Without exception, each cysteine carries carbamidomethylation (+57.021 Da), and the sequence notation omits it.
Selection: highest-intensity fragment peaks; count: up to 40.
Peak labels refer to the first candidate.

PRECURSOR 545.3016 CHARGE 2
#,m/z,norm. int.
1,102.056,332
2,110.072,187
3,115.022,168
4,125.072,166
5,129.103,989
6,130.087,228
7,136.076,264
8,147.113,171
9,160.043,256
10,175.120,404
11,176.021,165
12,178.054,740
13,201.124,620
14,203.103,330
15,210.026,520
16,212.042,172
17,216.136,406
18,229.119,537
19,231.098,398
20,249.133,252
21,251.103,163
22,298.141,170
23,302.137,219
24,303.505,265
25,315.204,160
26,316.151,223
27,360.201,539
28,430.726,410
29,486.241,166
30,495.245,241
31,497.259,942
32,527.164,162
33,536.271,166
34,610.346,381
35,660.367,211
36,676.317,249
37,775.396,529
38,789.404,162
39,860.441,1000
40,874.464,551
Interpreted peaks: 175.120: y1 +R | 660.367: y6 | 775.396: y7 +D | 874.464: y8 +V | 216.136: b2 +SK | 315.204: b3 +V | 102.056: E immonium
Match: SKVDAVVSER
Confidence: 90%
Mods: none; Calculated monoisotopic mass: 1088.5826 Da; Precursor error: +5.6 ppm; Share of listed intensity explained: 18%; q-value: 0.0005; Protein: Glycoside hydrolase family 3 C-terminal domain-containing protein (KB449_33230, A0ABT6TUG4); Order taken from the database: S1-K2, A5-E9
Apparently also in the isolation window: VESYIHGAGR, charge 2, m/z 544.78; its peaks: 229.119: b2 | 316.151: b3 | 360.201: y4 | 497.259: y5 | 610.346: y6 | 860.441: y8

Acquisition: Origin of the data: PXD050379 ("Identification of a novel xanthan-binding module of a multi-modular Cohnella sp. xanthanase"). Biological source: Cohnella sp. Culture supernatants in LDS buffer, short NuPAGE run, in-gel trypsin digestion; nanoLC C18 110 min gradient on Q Exactive HF-X, positive DDA HCD; MaxQuant LFQ. Sample conditions: strain: 56 VKM B-36720; genome: JAZDQE000000000; material: culture supernatant (secretome); extract: in-gel tryptic digest. Proteolysis was carried out with trypsin. The method of fragmentation was HCD.